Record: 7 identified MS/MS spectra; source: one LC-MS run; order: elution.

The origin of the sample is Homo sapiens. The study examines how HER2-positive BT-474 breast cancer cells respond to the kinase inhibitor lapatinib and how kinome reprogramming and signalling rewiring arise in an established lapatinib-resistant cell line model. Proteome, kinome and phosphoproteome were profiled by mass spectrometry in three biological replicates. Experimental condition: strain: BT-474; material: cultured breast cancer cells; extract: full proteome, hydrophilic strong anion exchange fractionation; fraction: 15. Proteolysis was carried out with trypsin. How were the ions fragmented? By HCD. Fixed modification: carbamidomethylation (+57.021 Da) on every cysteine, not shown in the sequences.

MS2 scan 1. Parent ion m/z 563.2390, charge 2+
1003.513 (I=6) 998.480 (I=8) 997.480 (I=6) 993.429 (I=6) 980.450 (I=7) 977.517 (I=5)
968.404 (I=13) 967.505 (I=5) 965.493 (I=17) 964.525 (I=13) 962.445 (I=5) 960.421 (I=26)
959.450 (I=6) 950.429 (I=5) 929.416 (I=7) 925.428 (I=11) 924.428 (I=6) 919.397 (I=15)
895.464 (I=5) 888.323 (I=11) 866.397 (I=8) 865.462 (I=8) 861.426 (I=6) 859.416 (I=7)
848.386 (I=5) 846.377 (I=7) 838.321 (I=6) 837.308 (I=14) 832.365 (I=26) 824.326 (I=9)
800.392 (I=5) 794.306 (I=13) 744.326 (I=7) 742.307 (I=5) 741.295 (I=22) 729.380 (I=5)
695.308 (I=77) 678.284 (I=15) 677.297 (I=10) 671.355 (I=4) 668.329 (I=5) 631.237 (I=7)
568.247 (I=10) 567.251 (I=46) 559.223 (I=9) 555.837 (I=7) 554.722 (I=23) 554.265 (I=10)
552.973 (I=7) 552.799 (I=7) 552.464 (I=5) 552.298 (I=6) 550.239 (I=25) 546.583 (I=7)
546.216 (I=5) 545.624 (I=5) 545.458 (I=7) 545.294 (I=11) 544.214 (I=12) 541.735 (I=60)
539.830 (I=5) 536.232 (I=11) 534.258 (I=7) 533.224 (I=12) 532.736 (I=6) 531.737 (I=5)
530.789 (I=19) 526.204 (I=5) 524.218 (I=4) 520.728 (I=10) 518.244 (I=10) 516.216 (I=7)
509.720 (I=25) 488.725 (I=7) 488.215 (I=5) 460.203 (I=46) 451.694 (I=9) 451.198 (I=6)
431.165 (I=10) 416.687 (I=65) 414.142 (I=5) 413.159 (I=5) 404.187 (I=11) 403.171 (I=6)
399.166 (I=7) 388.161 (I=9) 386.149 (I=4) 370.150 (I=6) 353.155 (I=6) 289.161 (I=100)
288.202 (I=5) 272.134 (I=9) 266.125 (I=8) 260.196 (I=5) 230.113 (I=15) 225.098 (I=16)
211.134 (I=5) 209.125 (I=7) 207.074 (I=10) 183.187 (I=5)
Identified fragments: 207.074 = b(1), 225.098 = int SH, 266.125 = int HQ, 272.134 = y(2)-NH3, 289.161 = y(2), 353.155 = int SHQ, 403.171 = a(3), 404.187 = y(3), 413.159 = b(3)-H2O, 416.687 = y(6)++, 431.165 = b(3), 451.198 = y(7)-H2O++, 451.694 = y(7)-NH3++, 460.203 = y(7)++, 516.216 = int SHQY, 544.214 = int HQYD, 554.722 = p-NH3++, 559.223 = b(4), 567.251 = y(4), 677.297 = y(5)-H2O, 678.284 = y(5)-NH3, 695.308 = y(5), 832.365 = y(6), 837.308 = b(6), 919.397 = y(7)
First choice: (carb)-YSHQYDNR (firm)
Mass error: -0.1 ppm | Cleavages seen: 6 of 7

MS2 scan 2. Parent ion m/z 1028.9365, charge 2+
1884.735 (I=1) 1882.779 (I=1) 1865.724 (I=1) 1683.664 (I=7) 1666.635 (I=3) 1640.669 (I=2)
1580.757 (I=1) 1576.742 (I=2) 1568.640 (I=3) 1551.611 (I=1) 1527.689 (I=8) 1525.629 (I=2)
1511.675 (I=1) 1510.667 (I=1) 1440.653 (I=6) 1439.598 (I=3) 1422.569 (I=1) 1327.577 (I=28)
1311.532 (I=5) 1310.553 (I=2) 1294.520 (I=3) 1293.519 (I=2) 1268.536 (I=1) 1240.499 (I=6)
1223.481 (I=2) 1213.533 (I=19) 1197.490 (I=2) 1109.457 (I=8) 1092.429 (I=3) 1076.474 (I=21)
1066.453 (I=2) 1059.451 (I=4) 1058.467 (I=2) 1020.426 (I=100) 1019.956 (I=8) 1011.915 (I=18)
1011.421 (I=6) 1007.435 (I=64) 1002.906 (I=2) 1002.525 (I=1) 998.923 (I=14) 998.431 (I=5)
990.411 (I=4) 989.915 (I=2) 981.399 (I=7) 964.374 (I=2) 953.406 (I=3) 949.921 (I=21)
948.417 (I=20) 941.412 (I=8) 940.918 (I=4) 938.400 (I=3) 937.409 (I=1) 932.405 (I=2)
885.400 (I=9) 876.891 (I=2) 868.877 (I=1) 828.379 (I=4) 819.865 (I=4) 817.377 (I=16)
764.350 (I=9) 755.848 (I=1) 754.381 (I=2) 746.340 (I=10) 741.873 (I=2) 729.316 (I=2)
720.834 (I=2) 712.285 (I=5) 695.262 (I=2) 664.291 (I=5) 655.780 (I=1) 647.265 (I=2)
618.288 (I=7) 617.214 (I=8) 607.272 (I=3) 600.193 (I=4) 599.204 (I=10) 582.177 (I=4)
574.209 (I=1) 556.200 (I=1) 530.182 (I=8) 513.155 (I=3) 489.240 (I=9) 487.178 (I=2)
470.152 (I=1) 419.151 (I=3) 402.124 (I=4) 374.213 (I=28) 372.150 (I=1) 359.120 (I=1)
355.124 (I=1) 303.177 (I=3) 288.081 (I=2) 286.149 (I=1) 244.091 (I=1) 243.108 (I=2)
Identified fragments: 243.108 = int NQ, 244.091 = int EN, 286.149 = y(2)-NH3, 288.081 = b(2), 303.177 = y(2), 372.150 = int ENQ, 374.213 = y(3), 402.124 = b(3), 489.240 = y(4), 513.155 = b(4)-NH3, 530.182 = b(4), 599.204 = b(5)-H2O, 600.193 = b(5)-NH3, 607.272 = y(10)++, 617.214 = b(5), 618.288 = y(5), 647.265 = b(11)-H2O++, 655.780 = y(11)-NH3++, 664.291 = y(11)++, 712.285 = b(6)-H2O, 720.834 = y(12)++, 729.316 = y(6)-NH3, 746.340 = y(6), 764.350 = y(13)++, 817.377 = y(7), 819.865 = y(14)-NH3++, 828.379 = y(14)++, 876.891 = y(15)-NH3++, 885.400 = y(15)++, 940.918 = y(16)-H2O++, 941.412 = y(16)-NH3++, 948.417 = y(8), 949.921 = y(16)++, 953.406 = a(8), 964.374 = b(8)-NH3, 981.399 = b(8), 1020.426 = p-NH3++, 1058.467 = y(9)-H2O, 1059.451 = y(9)-NH3, 1076.474 = y(9), 1092.429 = b(9)-NH3, 1109.457 = b(9), 1213.533 = y(10), 1223.481 = b(10)-NH3, 1240.499 = b(10), 1293.519 = b(11)-H2O, 1294.520 = b(11)-H2O isotope, 1310.553 = y(11)-NH3, 1311.532 = b(11), 1327.577 = y(11), 1422.569 = b(12)-NH3, 1439.598 = b(12), 1440.653 = y(12), 1510.667 = y(13)-NH3, 1511.675 = y(13)-NH3 isotope, 1527.689 = y(13), 1551.611 = b(13)-NH3, 1568.640 = b(13), 1666.635 = b(14)-NH3, 1683.664 = b(14), 1865.724 = b(16)-NH3
First choice: (carb)-DENQSINHQMAQEDAQR (firm)
Mass error: -3.9 ppm | Cleavages seen: 15 of 16

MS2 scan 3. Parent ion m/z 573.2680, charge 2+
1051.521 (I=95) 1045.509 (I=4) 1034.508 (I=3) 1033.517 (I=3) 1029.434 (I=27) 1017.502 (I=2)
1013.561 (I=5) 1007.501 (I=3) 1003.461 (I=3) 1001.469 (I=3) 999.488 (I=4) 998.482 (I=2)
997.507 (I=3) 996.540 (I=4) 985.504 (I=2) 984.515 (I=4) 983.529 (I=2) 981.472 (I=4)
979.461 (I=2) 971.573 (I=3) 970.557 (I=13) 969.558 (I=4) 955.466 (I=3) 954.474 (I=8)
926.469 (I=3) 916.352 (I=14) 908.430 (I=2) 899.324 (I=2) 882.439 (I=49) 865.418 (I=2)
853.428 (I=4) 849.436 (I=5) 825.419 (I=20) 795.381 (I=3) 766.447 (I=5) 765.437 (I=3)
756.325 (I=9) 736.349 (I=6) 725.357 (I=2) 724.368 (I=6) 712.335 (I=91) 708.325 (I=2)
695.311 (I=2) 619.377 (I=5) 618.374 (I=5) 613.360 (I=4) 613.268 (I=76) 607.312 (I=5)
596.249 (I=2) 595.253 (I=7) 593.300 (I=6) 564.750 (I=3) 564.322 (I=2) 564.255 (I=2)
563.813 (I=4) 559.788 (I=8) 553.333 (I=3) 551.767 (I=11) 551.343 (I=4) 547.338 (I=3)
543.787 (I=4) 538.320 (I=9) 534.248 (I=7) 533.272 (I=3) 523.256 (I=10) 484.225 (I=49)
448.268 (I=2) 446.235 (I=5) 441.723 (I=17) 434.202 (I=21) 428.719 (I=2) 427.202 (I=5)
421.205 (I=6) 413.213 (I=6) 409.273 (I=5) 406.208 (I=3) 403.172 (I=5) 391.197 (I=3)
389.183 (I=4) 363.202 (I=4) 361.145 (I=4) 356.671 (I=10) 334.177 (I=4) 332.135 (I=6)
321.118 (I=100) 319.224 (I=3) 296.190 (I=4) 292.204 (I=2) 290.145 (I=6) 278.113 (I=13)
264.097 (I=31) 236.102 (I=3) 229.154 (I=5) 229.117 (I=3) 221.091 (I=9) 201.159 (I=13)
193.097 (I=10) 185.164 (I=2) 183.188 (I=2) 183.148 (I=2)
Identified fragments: 193.097 = int YG-CO, 221.091 = int YG, 229.117 = int VE, 236.102 = a(2), 264.097 = b(2), 290.145 = y(2), 321.118 = b(3), 334.177 = int YGL, 356.671 = y(6)++, 406.208 = a(4), 413.213 = y(7)++, 427.202 = y(3), 434.202 = b(4), 441.723 = y(8)++, 484.225 = y(4), 523.256 = y(9)++, 533.272 = b(5), 564.750 = p-NH3++, 595.253 = y(5)-H2O, 613.268 = y(5), 695.311 = y(6)-NH3, 712.335 = y(6), 825.419 = y(7), 865.418 = y(8)-NH3, 882.439 = y(8), 1045.509 = y(9)
First choice: (carb)-GYGLVEGHDR (firm)
Mass error: -4.1 ppm | Cleavages seen: 8 of 9

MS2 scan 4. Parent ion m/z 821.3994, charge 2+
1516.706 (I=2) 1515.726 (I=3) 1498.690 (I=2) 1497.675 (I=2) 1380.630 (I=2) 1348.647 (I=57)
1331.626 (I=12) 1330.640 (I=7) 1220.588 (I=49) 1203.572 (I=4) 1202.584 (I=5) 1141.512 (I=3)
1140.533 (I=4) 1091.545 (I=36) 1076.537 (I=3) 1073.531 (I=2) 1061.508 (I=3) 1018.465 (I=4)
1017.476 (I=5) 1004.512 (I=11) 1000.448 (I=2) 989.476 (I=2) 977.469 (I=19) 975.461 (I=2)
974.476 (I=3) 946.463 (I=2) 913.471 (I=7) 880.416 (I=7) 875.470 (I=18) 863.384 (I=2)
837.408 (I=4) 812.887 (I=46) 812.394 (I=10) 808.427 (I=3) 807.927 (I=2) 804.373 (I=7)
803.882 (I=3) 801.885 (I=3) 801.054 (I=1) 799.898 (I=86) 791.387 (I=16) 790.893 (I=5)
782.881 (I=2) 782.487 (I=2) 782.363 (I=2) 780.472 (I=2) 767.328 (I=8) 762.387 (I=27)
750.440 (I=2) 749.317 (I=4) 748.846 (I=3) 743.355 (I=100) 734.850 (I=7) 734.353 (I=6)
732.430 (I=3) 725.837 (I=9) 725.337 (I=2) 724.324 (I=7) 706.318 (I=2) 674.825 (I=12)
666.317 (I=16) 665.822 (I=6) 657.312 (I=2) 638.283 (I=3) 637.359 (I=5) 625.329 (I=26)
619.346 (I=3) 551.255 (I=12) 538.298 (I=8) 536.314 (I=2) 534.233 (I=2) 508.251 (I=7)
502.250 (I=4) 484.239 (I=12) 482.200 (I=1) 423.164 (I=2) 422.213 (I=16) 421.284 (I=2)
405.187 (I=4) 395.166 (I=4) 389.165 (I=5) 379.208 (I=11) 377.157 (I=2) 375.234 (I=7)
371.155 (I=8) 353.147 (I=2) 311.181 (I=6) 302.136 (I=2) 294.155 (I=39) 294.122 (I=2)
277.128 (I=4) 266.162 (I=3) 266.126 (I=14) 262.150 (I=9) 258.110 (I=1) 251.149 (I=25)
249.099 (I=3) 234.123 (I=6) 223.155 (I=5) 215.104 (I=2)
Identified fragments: 223.155 = int LH-CO, 251.149 = int LH, 258.110 = int QE, 262.150 = y(2), 266.126 = int HQ, 266.162 = a(2), 294.155 = b(2), 375.234 = y(3), 377.157 = int HQE-H2O, 395.166 = int HQE, 405.187 = b(3)-NH3, 422.213 = b(3), 482.200 = int HQES, 534.233 = b(4)-NH3, 538.298 = y(4), 551.255 = b(4), 625.329 = y(5), 638.283 = b(5), 665.822 = y(11)-H2O++, 666.317 = y(11)-NH3++, 674.825 = y(11)++, 725.337 = b(12)-H2O++, 725.837 = b(12)-NH3++, 743.355 = y(12)++, 749.317 = b(6)-H2O, 762.387 = y(6), 767.328 = b(6), 812.394 = p-H2O++, 812.887 = p-NH3++, 863.384 = b(7)-NH3, 875.470 = y(7), 880.416 = b(7), 989.476 = a(8), 1000.448 = b(8)-NH3, 1004.512 = y(8), 1017.476 = b(8), 1073.531 = y(9)-H2O, 1091.545 = y(9), 1202.584 = y(10)-H2O, 1220.588 = y(10), 1330.640 = y(11)-H2O, 1331.626 = y(11)-NH3, 1348.647 = y(11)
First choice: (carb)-IHQESELHSYLSR (firm)
Mass error: -3.9 ppm | Cleavages seen: 11 of 12

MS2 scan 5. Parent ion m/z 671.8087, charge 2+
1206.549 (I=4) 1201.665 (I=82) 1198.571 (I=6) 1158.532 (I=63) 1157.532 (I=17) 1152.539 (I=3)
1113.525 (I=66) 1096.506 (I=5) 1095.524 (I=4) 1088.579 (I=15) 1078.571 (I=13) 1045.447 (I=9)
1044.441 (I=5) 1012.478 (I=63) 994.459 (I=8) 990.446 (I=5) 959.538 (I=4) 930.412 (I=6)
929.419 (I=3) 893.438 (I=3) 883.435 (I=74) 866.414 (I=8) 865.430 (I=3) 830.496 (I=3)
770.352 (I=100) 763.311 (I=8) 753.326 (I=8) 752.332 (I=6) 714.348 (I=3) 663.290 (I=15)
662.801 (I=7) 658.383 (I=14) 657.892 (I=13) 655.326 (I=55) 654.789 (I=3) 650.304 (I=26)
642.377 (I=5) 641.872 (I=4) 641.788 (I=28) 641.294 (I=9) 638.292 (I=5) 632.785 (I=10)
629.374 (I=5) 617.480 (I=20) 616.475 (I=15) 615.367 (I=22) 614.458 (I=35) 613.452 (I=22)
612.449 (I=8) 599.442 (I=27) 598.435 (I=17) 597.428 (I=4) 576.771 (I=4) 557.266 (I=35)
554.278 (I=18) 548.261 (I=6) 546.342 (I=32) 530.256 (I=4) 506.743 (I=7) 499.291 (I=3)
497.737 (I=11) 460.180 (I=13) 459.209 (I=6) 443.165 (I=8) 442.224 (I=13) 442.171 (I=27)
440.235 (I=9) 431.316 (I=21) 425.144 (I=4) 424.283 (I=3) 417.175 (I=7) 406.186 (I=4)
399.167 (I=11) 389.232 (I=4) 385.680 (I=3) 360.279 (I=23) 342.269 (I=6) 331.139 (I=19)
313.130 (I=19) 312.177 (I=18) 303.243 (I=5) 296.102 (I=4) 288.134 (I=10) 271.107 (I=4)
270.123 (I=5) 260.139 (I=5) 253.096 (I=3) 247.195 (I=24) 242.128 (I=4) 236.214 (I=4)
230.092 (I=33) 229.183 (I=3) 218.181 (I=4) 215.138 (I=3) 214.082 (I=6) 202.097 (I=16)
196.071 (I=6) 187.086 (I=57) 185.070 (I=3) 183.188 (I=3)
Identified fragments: 202.097 = a(1), 230.092 = b(1), 312.177 = y(2), 313.130 = b(2)-H2O, 331.139 = b(2), 385.680 = y(6)++, 440.235 = y(3), 442.171 = b(3)-H2O, 442.224 = y(7)++, 459.209 = int TELD, 460.180 = b(3), 497.737 = y(8)-H2O++, 506.743 = y(8)++, 548.261 = y(9)-H2O++, 554.278 = y(4), 557.266 = y(9)++, 655.326 = y(5), 662.801 = p-H2O++, 663.290 = p-NH3++, 753.326 = y(6)-NH3, 770.352 = y(6), 865.430 = y(7)-H2O, 866.414 = y(7)-NH3, 883.435 = y(7), 994.459 = y(8)-H2O, 1012.478 = y(8), 1095.524 = y(9)-H2O, 1096.506 = y(9)-NH3, 1113.525 = y(9)
First choice: (carb)-WTELDTNQHR (firm)
Mass error: -2.5 ppm | Cleavages seen: 8 of 9

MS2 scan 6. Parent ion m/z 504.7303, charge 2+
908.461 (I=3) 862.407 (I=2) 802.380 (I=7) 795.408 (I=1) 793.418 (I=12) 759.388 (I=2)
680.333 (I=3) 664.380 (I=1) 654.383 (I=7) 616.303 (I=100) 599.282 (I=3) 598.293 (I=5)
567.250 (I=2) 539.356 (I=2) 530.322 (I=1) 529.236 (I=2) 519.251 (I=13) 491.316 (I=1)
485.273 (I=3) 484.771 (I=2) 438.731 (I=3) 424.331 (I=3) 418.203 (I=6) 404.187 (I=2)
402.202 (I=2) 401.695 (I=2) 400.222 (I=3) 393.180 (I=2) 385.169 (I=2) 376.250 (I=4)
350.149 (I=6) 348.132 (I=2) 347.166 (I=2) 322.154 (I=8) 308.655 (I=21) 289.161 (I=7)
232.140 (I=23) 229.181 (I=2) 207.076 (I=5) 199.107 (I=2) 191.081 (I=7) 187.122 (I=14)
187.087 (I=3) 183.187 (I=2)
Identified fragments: 199.107 = int PT, 207.076 = b(1), 232.140 = y(2), 308.655 = y(6)++, 347.166 = y(3), 385.169 = int PTAD, 393.180 = y(7)-NH3++, 401.695 = y(7)++, 418.203 = y(4), 519.251 = y(5), 598.293 = y(6)-H2O, 599.282 = y(6)-NH3, 616.303 = y(6), 802.380 = y(7)
First choice: (carb)-YWPTADGR (firm)
Mass error: -0.0 ppm | Cleavages seen: 6 of 7

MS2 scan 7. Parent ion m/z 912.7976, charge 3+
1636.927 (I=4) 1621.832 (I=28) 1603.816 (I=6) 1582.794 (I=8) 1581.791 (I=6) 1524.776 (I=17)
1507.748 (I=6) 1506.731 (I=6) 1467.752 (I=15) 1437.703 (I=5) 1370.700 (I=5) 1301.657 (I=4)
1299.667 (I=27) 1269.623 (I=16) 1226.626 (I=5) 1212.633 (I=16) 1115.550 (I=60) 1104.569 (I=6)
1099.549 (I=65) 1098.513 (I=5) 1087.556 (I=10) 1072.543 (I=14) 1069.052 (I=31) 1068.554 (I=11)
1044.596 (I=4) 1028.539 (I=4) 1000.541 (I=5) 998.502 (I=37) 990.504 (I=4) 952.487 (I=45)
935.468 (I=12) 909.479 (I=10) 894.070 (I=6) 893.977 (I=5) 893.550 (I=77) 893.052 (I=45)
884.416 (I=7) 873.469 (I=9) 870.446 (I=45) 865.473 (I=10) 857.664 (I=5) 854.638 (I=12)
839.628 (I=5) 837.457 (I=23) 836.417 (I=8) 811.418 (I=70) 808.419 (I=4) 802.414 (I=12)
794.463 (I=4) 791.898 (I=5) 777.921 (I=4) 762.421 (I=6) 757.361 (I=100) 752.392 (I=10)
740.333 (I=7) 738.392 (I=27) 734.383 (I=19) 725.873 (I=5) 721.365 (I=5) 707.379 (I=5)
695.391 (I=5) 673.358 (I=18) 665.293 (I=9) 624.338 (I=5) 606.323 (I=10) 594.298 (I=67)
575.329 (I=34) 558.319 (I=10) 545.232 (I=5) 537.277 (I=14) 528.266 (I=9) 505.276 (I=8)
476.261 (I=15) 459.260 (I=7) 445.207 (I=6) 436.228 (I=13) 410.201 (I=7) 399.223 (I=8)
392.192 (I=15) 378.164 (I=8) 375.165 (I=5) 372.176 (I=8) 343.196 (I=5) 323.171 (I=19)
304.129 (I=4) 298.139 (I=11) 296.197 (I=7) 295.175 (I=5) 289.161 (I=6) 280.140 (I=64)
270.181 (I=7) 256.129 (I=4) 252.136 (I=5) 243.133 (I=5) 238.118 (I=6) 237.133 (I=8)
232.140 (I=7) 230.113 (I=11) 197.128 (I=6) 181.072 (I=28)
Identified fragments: 181.072 = b(1), 197.128 = int VP, 230.113 = int TQ, 238.118 = int PAS-H2O, 252.136 = int PGP, 256.129 = int PAS, 280.140 = b(2), 289.161 = y(2), 296.197 = int VPV, 323.171 = int PGPA, 343.196 = int LTQ, 378.164 = int YVD, 410.201 = int PGPAS, 436.228 = y(3), 459.260 = int PVVY, 476.261 = b(4), 537.277 = y(4), 575.329 = b(5), 594.298 = y(5), 673.358 = int PVVYVD, 725.873 = y(13)-NH3++, 734.383 = y(13)++, 738.392 = b(6), 740.333 = y(6)-NH3, 757.361 = y(6), 802.414 = y(15)-H2O++, 811.418 = y(15)++, 837.457 = b(7), 870.446 = y(7), 952.487 = b(8), 990.504 = b(18)++, 998.502 = y(8), 1087.556 = a(9), 1099.549 = y(9), 1115.550 = b(9), 1212.633 = y(10), 1269.623 = b(11), 1299.667 = y(11), 1370.700 = y(12), 1437.703 = b(13), 1467.752 = y(13), 1506.731 = b(14)-H2O, 1507.748 = y(14)-NH3, 1603.816 = y(15)-H2O, 1621.832 = y(15)
First choice: (carb)-HVPVVYVDYPGPASLTQIYGTFNR (firm)
Mass error: +0.1 ppm | Cleavages seen: 20 of 23